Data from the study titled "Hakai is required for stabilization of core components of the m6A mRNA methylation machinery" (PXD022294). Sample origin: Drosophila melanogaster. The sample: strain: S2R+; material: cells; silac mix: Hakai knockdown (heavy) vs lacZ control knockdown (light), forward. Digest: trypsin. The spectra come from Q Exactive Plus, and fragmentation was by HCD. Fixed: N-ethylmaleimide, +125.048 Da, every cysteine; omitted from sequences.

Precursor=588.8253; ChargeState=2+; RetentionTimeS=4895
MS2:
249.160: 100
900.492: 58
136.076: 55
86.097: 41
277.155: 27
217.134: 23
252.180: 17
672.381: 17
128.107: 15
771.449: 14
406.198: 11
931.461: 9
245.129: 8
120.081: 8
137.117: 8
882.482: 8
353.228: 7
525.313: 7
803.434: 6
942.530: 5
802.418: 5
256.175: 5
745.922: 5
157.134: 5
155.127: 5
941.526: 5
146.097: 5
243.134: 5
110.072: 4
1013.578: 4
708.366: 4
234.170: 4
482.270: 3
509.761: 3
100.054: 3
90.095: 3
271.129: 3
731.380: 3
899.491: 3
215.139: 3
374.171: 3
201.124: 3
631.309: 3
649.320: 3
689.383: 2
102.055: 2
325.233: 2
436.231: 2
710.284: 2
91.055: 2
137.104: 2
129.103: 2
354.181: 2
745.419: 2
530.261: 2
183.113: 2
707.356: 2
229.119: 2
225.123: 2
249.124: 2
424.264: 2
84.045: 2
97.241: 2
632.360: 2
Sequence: YIEVFTATPK[Label:13C(6)15N(2)]
Certainty: 99%
PTMs: a heavy SILAC label on K10
Chemical formula: C50[13C]6H85N9[15N]2O16
Intensity explained: 72%
Protein: Glorund, isoform D (glo, A0ACD4DAT6)
Location: 121-130
Taxon: Drosophila melanogaster
Order taken from the database: none
Peaks accounted for: 155.13 (y1), 252.18 (y2), 353.23 (y3), 424.26 (y4), 525.31 (y5), 672.38 (y6), 771.45 (y7), 900.49 (y8), 1013.58 (y9), 277.16 (b2), 406.20 (b3), 137.12 (y1-H2O), 234.17 (y2-H2O), 882.48 (y8-H2O), 249.16 (a2), 201.12 (int(EV-CO)), 215.14 (int(IE-CO)), 225.12 (int(IE-H2O)), 229.12 (int(EV)), 243.13 (int(IE)), 249.12 (int(FT)), 84.05 (E-H2O immonium), 86.10 (L/I immonium), 102.06 (E immonium), 120.08 (F immonium), 136.08 (Y immonium)